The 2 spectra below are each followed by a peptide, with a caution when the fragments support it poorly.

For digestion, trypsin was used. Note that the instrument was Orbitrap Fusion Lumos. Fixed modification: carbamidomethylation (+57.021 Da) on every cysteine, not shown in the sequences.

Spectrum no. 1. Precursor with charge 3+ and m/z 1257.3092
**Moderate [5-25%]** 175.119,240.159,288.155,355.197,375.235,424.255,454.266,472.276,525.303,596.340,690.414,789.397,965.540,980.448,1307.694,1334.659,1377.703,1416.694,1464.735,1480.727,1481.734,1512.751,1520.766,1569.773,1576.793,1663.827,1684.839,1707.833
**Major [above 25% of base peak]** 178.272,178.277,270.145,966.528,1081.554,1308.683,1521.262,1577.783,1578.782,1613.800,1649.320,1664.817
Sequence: none found

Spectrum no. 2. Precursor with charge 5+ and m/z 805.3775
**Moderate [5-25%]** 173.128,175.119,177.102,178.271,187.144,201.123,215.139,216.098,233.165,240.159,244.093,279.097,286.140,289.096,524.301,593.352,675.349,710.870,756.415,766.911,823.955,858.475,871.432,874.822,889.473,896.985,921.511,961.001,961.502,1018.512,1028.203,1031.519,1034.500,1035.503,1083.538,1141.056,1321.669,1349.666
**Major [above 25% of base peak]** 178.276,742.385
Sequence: VGEVGGNTLGFYDCQFNEDGSMIIAHAFHGALHLW(+31.99)K
ID confidence: 30%
Alternatives: other (70%)
Labelled peaks: b3 (286.140), y13^2+ (766.911), y17^2+ (961.001), y17^2+ 13C (961.502), y18^2+ (1018.512), b11 (1031.519)